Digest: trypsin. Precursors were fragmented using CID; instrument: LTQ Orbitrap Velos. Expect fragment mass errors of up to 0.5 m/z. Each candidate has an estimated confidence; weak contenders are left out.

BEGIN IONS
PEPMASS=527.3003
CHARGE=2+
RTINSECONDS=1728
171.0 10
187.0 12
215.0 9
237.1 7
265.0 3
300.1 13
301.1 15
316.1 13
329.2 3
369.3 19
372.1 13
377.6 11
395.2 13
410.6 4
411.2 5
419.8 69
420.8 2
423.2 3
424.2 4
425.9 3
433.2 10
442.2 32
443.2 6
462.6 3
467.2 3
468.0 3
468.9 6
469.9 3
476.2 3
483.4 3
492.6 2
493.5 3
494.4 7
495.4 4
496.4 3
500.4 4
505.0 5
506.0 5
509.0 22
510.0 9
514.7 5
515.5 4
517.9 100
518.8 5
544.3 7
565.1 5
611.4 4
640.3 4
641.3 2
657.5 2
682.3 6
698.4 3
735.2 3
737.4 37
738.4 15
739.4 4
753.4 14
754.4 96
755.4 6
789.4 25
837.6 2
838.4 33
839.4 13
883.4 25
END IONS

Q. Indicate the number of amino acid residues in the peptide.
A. The peptide is 11 residues long.

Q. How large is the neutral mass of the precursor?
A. 1052.586 Da; that is (m/z − 1.00728) times 2.

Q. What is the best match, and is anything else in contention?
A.
* AVEPLTAAPGK - near certain

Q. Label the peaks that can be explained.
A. b2 171.0, y2-NH3 187.0, b3 300.1, y3 301.1, y7++ 329.2, y4 372.1, y8++ 377.6, y9-H2O++ 433.2, y9++ 442.2, prec-H2O++ 517.9, y6 544.3, b6 611.4, y7-NH3 640.3, y7 657.5, b7 682.3, y8-NH3 737.4, y8-NH3 isotope 738.4, b8 753.4, y8 754.4, y8 isotope 755.4, y9 883.4

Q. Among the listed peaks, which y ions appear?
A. y3, y4, y6, y7, y8 and y9.

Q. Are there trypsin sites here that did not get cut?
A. No missed sites.